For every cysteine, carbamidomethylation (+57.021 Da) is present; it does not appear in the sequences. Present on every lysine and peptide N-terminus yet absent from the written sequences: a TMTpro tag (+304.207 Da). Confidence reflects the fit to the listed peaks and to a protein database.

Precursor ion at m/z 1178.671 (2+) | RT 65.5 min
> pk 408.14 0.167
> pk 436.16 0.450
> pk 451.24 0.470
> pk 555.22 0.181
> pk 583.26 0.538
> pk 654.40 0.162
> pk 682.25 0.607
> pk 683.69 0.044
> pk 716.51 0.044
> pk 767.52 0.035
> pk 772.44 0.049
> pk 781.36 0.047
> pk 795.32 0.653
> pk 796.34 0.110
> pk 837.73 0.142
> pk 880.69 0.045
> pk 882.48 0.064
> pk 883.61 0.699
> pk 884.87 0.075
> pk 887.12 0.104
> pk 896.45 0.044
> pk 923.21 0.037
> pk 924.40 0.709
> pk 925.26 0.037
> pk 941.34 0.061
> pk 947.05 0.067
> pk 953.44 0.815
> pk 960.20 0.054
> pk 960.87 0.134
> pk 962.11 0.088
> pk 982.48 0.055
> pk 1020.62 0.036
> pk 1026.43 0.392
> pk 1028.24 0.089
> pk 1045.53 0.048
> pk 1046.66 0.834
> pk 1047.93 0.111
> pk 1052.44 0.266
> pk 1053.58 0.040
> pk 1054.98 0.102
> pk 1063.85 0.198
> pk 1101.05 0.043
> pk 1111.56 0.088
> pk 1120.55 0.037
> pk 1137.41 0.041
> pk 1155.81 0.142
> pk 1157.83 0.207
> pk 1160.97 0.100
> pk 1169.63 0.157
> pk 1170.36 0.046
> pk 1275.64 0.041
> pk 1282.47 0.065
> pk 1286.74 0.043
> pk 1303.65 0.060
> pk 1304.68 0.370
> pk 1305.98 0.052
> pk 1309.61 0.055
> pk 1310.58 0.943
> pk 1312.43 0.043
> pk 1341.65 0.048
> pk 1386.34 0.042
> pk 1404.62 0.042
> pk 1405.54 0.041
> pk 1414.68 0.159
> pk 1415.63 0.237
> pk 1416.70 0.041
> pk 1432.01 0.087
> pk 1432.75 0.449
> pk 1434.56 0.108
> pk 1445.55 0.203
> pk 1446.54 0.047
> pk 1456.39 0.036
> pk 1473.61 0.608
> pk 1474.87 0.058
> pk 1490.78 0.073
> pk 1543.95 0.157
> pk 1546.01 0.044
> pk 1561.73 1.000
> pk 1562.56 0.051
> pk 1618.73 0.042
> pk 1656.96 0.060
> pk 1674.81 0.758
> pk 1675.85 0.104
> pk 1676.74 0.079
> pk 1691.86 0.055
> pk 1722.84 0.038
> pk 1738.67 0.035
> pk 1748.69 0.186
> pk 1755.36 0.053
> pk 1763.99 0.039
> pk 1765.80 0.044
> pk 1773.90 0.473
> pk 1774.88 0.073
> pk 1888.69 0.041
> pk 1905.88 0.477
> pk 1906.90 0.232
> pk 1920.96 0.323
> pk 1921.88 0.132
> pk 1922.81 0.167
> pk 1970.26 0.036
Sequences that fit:
1. MFVLEQEEYKK	very high
Elemental formula: C90[13C]21H177N17[15N]6O29S
Explained intensity: 75%
Cleavages seen: 9 of 10
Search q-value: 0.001
Measured neutral mass: 2355.327 Da
Cleavage: one end was not made by the enzyme
Order not fixed by the main ion series: none
Marked peaks: 408.14: a1, 436.16: b1, 451.24: y1, 555.22: a2, 583.26: b2, 654.40: a3, 682.25: b3, 767.52: a4, 781.36: y7^2, 795.32: b4, 796.34: b4 iso1, 837.73: y8^2, 883.61: y2, 896.45: a5, 924.40: b5, 925.26: b5 iso1, 953.44: b10^2, 960.87: y10^2, 1046.66: y3, 1052.44: b6, 1053.58: b6 iso1, 1169.63: p-18^2, 1286.74: y5-18, 1304.68: y5, 1310.58: b8, 1414.68: y6-18, 1415.63: y6-17, 1416.70: y6-17 iso1, 1432.75: y6, 1473.61: b9, 1561.73: y7, 1562.56: y7 iso1, 1656.96: y8-18, 1674.81: y8, 1675.85: y8 iso1, 1773.90: y9, 1774.88: y9 iso1, 1905.88: b10, 1906.90: b10 iso1, 1920.96: y10, 1921.88: y10 iso1

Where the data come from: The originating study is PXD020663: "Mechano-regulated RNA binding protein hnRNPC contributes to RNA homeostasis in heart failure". Taxonomy: Homo sapiens. Digested with trypsin. Fragmentation by CID; spectra measured on Orbitrap Fusion Lumos. Expect fragment mass errors of up to 0.5 m/z.